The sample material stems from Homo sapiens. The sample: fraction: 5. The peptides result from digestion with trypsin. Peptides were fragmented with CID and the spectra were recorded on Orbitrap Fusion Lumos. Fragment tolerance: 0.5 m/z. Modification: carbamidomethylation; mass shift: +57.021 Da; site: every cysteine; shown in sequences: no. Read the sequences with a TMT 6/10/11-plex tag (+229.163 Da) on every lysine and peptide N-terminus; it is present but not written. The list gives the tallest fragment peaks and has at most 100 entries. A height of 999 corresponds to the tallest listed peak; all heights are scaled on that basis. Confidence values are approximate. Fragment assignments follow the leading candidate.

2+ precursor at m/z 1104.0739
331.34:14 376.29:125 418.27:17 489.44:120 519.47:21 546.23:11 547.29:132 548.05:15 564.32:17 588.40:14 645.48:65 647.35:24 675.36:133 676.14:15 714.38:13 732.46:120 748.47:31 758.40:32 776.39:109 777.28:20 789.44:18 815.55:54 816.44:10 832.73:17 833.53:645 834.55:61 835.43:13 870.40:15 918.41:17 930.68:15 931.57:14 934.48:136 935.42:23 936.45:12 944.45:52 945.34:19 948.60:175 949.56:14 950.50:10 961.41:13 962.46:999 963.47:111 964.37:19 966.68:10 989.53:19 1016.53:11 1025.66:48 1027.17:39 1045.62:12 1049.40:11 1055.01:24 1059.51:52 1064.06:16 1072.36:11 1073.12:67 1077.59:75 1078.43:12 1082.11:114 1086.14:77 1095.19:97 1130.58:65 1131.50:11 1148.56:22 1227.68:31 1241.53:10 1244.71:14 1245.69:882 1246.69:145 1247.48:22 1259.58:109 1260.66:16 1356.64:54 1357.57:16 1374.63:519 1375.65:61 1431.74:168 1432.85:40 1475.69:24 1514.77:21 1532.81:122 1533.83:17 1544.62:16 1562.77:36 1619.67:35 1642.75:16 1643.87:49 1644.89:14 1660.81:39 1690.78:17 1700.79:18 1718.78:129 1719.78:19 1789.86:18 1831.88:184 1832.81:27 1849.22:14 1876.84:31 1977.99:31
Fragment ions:
376.29	y1 +K
489.44	y2 +I
588.40	y3 +V
645.48	y4 +G
732.46	y5 +S
833.53	y6 +T
948.60	y7 +D
1077.59	y8 +E
1148.56	y9 +A
1245.69	y10 +P
1431.74	y12 +GE
1532.81	y13 +T
1660.81	y14 +Q
1876.84	y16 +SE
547.29	b3 +TSE
675.36	b4 +Q
776.39	b5 +T
962.46	b7 +GE
1059.51	b8 +P
1130.58	b9 +A
1259.58	b10 +E
1475.69	b12 +DT
1562.77	b13 +S
1619.67	b14 +G
1718.78	b15 +V
1831.88	b16 +I
1227.68	y10-H2O
1514.77	y13-H2O
1643.87	y14-NH3
758.40	b5-H2O
944.45	b7-H2O
647.35	a4
748.47	a5
934.48	a7
1374.63	b11 or y11
1095.19	p-H2O 2+
777.28	b5 13C
834.55	y6 13C
949.56	y7 13C
963.47	b7 13C
1078.43	y8 13C
1131.50	b9 13C
1246.69	y10 13C
1260.66	b10 13C
1432.85	y12 13C
1533.83	y13 13C
1644.89	y14-NH3 13C
1719.78	b15 13C
1832.81	b16 13C
Match: TSEQTGEPAEDTSGVIK 0.99
Mods: only the fixed ones; Theoretical neutral mass: 2206.1371 Da; Backbone bonds with an ion: 14 of 16; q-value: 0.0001; Source protein: tRNA-dihydrouridine(20) synthase [NAD(P)+]-like (DUS2, Q9NX74); Position in protein: 338-354; Protein's organism: Homo sapiens; Order not fixed by the main ion series: S2-E3, G6-E7